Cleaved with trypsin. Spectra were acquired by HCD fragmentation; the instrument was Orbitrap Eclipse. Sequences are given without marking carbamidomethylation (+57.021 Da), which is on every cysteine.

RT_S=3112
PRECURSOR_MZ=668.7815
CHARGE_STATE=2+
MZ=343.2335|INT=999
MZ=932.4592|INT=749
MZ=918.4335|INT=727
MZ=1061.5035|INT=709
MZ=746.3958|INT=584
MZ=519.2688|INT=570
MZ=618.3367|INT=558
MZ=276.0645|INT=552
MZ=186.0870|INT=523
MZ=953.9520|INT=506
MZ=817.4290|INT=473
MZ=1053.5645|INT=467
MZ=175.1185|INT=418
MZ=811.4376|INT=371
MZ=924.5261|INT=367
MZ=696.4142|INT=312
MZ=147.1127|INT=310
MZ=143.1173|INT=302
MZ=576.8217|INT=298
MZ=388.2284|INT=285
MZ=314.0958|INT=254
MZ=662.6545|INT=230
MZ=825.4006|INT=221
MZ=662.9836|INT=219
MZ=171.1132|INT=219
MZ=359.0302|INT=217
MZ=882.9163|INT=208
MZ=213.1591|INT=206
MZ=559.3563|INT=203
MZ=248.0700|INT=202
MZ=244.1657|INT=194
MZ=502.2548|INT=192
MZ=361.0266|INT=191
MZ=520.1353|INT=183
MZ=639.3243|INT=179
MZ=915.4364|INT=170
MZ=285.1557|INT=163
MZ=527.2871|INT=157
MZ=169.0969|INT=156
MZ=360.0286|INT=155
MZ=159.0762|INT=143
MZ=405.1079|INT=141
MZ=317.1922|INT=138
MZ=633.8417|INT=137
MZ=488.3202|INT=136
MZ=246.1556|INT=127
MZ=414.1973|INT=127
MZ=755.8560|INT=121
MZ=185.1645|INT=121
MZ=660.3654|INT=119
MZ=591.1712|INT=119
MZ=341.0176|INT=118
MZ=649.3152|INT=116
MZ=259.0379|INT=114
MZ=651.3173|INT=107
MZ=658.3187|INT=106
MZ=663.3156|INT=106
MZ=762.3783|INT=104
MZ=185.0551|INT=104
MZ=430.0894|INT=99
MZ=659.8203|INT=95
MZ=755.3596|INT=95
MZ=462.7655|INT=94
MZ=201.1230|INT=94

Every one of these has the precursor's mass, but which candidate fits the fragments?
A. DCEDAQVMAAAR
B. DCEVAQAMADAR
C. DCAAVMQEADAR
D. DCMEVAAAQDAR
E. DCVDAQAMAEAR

Answer: A
The number of matched b and y ions is 14 for A, 6 for B, 4 for C, 4 for D and 4 for E.

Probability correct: 0.99
Assignments: 175.1185 is y1 +R, 246.1556 is y2 +A, 317.1922 is y3 +A, 388.2284 is y4 +A, 519.2688 is y5 +M, 618.3367 is y6 +V, 746.3958 is y7 +Q, 817.4290 is y8 +A, 932.4592 is y9 +D, 1061.5035 is y10 +E, 276.0645 is b2 +DC, 405.1079 is b3 +E, 520.1353 is b4 +D, 591.1712 is b5 +A, 915.4364 is y9-17, 248.0700 is a2
Further peaks fit a co-eluting peptide: ANVELDHATLVR (2+), giving 186.0870 is b2, 285.1557 is b3, 414.1973 is b4, 488.3202 is y4, 559.3563 is y5, 696.4142 is y6, 811.4376 is y7, 924.5261 is y8, 1053.5645 is y9